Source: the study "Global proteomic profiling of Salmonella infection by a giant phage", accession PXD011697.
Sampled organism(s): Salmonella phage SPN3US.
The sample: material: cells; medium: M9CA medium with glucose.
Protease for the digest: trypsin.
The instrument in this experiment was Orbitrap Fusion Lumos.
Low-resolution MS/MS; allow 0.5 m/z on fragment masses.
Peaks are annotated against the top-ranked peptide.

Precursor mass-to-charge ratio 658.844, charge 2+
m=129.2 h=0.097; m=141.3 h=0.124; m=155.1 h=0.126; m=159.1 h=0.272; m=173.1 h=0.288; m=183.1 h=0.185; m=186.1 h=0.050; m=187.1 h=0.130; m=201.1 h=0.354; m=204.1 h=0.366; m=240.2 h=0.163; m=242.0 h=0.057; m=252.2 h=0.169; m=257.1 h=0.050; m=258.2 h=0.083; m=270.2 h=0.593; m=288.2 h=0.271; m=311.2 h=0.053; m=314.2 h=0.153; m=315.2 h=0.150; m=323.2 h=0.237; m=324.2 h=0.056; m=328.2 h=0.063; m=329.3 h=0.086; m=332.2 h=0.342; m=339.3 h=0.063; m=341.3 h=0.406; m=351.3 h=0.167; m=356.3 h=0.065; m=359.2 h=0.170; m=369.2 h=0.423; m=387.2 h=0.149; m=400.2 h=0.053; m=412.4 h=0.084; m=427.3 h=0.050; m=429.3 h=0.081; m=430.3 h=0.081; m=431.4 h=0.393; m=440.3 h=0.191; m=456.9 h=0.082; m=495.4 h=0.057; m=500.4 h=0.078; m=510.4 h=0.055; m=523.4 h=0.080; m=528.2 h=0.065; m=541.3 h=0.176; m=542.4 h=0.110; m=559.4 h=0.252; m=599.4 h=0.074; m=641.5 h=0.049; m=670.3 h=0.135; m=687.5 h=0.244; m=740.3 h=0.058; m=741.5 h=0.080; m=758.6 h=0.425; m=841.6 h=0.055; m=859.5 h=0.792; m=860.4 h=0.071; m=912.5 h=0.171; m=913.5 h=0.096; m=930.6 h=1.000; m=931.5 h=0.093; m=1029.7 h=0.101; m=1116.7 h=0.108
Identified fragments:
930.6,y9
859.5,y8
270.2,b3-H2O
758.6,y7
369.2,b4-H2O
431.4,y4
204.1,y2
201.1,b2
332.2,y3
173.1,a2
288.2,b3
559.4,y5 or b6
687.5,y6
440.3,b5-H2O
183.1,b2-H2O
541.3,b6-H2O or y5-H2O
912.5,y9-H2O
359.2,a4
314.2,y3-H2O
387.2,b4
670.3,y6-NH3
187.1,y2-NH3
1116.7,y11
1029.7,y10
129.2,y1-H2O
913.5,y9-H2O M+1
931.5,y9 M+1
430.3,a5 or y8^2
741.5,b8-NH3 or y7-NH3
860.4,y8 M+1
841.6,y8-H2O
186.1,y2-H2O
Candidate: EASVATAQQVQGK 99%
Elemental formula: C54H93N17O21
Calculated mass: 1315.6732 Da